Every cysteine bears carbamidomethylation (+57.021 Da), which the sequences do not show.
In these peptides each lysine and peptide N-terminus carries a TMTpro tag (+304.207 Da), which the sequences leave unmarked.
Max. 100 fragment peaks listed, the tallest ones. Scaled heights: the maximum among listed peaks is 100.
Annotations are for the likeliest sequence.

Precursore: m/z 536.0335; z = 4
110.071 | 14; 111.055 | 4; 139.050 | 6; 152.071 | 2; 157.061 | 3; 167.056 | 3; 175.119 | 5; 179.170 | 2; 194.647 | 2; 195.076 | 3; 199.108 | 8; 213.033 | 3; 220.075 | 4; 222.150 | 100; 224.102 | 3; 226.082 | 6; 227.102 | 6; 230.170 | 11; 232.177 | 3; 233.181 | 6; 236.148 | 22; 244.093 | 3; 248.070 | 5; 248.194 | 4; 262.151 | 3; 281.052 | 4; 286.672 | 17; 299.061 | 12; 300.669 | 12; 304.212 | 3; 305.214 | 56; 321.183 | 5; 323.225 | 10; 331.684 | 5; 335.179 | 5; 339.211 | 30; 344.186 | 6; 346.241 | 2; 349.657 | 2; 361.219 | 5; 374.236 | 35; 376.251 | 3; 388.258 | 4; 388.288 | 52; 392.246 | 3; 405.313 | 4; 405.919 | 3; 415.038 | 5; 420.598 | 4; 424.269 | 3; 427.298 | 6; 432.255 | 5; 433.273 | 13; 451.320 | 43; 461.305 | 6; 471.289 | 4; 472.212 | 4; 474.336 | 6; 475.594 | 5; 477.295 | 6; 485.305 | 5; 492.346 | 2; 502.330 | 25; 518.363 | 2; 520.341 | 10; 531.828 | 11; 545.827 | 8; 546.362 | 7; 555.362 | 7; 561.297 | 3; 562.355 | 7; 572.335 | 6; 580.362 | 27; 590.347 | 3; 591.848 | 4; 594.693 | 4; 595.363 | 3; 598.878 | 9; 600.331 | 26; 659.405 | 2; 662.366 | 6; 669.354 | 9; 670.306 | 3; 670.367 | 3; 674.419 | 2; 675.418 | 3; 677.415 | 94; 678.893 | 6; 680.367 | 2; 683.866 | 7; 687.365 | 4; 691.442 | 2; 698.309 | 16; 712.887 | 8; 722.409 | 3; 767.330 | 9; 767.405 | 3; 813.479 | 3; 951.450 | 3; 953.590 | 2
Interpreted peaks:
305.21  whole tag
339.21  y3++
451.32  y1
471.29  b2-H3PO4
472.21  b1
546.36  y4-H2O++
555.36  y4++
562.36  y2-H2O
580.36  y2
598.88  y5++
600.33  b3-H3PO4
659.41  y3-H2O
662.37  internal-CSK-H2O
670.31  a3
677.42  y3
678.89  y6++
680.37  internal-CSK
683.87  b7-H3PO4++
687.37  b4-H3PO4
698.31  b3
722.41  y7++
767.33  b4-H2O
767.41  internal-SCSK
Top hit: S(+79.97)PESCSKPEK (99%)
Elemental formula: C70[13C]21H153N16[15N]6O31PS
Theoretical neutral mass: 2140.1057 Da
Precursor mass error: -0.4 ppm
Share of listed intensity explained: 38%
Backbone bonds with an ion: 8 of 9
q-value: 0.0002
Measured neutral mass: 2140.105 Da
Residues the ladder does not order: P2-E3

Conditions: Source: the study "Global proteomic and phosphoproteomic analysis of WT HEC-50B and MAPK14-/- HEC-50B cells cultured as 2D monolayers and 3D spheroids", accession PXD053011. Sample species: Homo sapiens. Conditions of this sample: strain: HEC-50B; material: cells; time: 12 days culture; extract: phosphopeptides (Fe-NTA enrichment); mixed conditions: wild type and MAPK14 knockout, 2D monolayer and 3D spheroid; fraction: 1. Enzymatic digestion was performed using trypsin. Data were collected with HCD fragmentation on Orbitrap Exploris 480.